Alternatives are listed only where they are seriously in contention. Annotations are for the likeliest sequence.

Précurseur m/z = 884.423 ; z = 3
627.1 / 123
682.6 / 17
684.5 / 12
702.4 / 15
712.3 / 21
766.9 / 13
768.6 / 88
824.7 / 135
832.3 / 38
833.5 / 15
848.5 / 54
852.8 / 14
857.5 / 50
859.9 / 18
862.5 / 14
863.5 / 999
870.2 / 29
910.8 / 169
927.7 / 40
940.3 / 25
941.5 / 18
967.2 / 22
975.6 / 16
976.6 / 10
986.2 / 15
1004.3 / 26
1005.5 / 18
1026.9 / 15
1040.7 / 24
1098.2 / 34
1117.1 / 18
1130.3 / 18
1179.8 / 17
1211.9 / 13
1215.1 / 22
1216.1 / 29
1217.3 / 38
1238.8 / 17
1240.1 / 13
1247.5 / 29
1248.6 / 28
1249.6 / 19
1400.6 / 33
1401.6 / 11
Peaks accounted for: b10++ at 824.7 | y6 at 832.3 | y6 isotope at 833.5 | b5 at 870.2 | b12++ at 910.8 | b13++ at 967.2 | y8 at 1004.3 | b14++ at 1040.7
Matches:
  [+229.1629]-YTSC[+57.0215]ETGFK[+229.1629]DGDLFM[+15.9949]SYR - near certain
Modified residues: a TMT 6/10/11-plex tag on the N-terminus, carbamidomethylation on C4, a TMT 6/10/11-plex tag on K9 and oxidation on M15
Elemental formula: C111[13C]8H177N25[15N]2O37S2
Theoretical neutral mass: 2650.2449 Da
Cleavages seen: 5 of 17
Protein match: Cytosolic purine 5'-nucleotidase (NT5C2, P49902)
Residues: 178-195
Measured neutral mass: 2650.247 Da

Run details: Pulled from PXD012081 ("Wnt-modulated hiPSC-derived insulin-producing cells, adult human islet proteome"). Sample organism: Homo sapiens. Conditions of this sample: run type: fraction series; material: hiPSC-derived pancreatic endocrine cells and adult pancreatic islets (mixed in TMT pool); extract: basic pH reversed-phase peptide fraction. The sample was digested using trypsin. Spectra were recorded on Orbitrap Fusion using CID fragmentation. Fragment tolerance: 0.5 m/z.